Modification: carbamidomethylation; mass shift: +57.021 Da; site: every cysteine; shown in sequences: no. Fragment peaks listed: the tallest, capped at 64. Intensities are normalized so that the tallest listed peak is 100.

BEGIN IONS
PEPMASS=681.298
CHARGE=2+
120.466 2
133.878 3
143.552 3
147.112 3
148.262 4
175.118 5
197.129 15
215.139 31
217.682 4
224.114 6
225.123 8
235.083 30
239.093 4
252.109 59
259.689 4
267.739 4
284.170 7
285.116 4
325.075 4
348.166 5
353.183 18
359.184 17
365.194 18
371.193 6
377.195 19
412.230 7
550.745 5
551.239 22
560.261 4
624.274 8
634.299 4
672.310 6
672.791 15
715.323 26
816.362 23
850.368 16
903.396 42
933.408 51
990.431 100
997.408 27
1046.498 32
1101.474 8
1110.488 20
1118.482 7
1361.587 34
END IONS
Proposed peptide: NHLM(+15.99)SEQEW(+15.99)R - 90%
Modified residues: oxidation on M4 and oxidation on W9 | Calculated mass: 1360.5830 Da | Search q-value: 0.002 | Neutral mass: 1360.581 Da | Order not shown by the fragments: S5-E6, Q7-E8
Peak assignments: 252.109 [b2]; 933.408 [y7-CH4SO]; 1361.587 [precursor]; 235.083 [b2-NH3]; 997.408 [y7]; 1110.488 [y8]; 377.195 [y2]; 365.194 [b3]; 359.184 [y2-H2O]; 850.368 [y6]; 672.791 [precursor-NH3++]; 624.274 [y9++]; 224.114 [a2]; 348.166 [b3-NH3]; 175.118 [y1]; 634.299 [y4]

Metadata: Species in the dataset: Spodoptera frugiperda and Trichoplusia ni. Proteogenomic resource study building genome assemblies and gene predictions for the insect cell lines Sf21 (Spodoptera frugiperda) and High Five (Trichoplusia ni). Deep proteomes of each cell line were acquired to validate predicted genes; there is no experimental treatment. enzyme=trypsin. Multiply charged fragments may be listed at their singly charged m/z, since the data were charge-deconvoluted.